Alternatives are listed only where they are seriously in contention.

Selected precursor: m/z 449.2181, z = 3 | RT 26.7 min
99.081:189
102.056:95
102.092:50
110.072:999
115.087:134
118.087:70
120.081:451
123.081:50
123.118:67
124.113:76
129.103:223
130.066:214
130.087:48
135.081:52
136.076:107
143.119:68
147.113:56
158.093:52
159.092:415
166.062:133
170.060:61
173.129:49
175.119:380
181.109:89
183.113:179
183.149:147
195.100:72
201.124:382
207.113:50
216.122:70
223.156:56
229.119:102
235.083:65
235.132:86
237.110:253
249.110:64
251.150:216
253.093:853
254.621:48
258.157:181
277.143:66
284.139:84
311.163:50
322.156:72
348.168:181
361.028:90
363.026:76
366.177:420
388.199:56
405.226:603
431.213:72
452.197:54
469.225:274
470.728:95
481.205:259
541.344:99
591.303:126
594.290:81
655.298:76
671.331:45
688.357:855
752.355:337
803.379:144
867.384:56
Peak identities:
ion	m/z
y1 +R	175.119
y2 +M(ox)	322.156
y3 +F	469.225
y4 +W	655.298
y5 +P	752.355
y6 +D	867.384
b2 +LD	229.119
b5 +IHD	594.290
y1-NH3	158.093
y2-CH4SO	258.157
y3-CH4SO	405.226
y3-NH3	452.197
y4-CH4SO	591.303
y5-CH4SO	688.357
a2	201.124
internal DIH	366.177
internal DIHD	481.205
H immonium	110.072
F immonium	120.081
W immonium	159.092
Peptide matches:
1. LDIHDPWFM(ox)R (0.95)
Formula: C62H88N16O16S; Error: +3.0 ppm; Bond coverage: 7 of 9; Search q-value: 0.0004; From protein: Putative TonB-dependent receptor (NITMOv2_0554, A0A0K2G7T3); Protein positions: 213-222; Measured neutral mass: 1344.632 Da

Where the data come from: Species: Nitrospira moscoviensis. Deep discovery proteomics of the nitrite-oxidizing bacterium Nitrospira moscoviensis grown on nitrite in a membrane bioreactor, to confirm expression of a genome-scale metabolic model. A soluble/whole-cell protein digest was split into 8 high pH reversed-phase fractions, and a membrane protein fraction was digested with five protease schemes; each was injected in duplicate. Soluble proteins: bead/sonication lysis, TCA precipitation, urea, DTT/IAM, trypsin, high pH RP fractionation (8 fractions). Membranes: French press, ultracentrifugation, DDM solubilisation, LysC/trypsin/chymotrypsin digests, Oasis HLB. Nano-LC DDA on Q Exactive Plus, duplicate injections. Conditions of this sample: strain: M-1; genome: NZ_CP011801.1; material: cells; medium: NOB mineral salts medium with nitrite; setting: membrane bioreactor, steady state; extract: membrane protein fraction (DDM solubilised). Digestion was done with trypsin.